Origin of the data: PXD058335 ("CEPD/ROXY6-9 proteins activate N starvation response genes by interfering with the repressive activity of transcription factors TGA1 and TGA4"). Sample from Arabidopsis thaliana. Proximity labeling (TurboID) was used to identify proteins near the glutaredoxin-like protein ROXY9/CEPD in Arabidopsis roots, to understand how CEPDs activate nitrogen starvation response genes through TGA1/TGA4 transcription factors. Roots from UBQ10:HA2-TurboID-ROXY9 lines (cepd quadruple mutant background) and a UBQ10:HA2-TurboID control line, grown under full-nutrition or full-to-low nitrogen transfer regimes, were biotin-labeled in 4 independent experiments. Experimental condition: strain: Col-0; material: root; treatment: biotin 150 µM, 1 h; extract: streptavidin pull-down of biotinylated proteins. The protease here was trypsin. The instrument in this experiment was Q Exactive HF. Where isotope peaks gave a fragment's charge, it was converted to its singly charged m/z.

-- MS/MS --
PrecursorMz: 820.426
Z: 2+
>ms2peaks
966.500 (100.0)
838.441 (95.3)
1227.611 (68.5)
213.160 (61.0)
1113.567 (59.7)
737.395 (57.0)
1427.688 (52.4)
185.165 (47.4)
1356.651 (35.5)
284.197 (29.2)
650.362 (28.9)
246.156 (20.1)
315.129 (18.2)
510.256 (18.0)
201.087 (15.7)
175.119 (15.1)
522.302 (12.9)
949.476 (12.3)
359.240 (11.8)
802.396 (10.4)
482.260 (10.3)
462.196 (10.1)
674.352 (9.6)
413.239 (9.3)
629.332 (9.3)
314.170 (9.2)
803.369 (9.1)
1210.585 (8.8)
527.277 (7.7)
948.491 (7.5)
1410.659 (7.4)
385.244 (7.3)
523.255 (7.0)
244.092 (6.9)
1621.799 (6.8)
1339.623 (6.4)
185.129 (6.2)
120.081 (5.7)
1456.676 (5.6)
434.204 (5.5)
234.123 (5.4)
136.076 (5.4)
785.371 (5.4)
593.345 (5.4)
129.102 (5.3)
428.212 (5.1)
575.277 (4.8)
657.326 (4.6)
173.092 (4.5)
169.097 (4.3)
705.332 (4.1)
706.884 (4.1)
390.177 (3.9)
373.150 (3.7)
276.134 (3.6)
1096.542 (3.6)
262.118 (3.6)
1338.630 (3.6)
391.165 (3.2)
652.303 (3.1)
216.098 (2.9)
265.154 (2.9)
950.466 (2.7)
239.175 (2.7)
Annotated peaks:
120.081  F immonium
136.076  Y immonium
173.092  internal AE-CO
175.119  y_1
185.129  internal LA
185.165  a_2
201.087  internal AE
213.160  b_2
216.098  internal SGA
234.123  internal NF-CO
244.092  internal EN
246.156  y_2
262.118  internal NF
276.134  internal FQ
284.197  b_3
314.170  internal LAE
315.129  internal AEN
359.240  y_3
385.244  a_4
390.177  internal NFQ
413.239  b_4
428.212  internal LAEN
462.196  internal AENF
510.256  b_5-NH3
522.302  y_4
527.277  b_5
593.345  y_5
650.362  y_6
657.326  b_6-NH3
674.352  b_6
737.395  y_7
838.441  y_8
948.491  y_9-H2O
949.476  y_9-NH3
966.500  y_9
1096.542  y_10-NH3
1113.567  y_10
1210.585  y_11-NH3
1227.611  y_11
1338.630  y_12-H2O
1339.623  y_12-NH3
1356.651  y_12
1410.659  y_13-NH3
1427.688  y_13
Best candidate: VLAENFQTSGAYIAR (99%)
Calculated monoisotopic mass: 1638.8366 Da
Matched intensity: 89%
Order taken from the database: V1-L2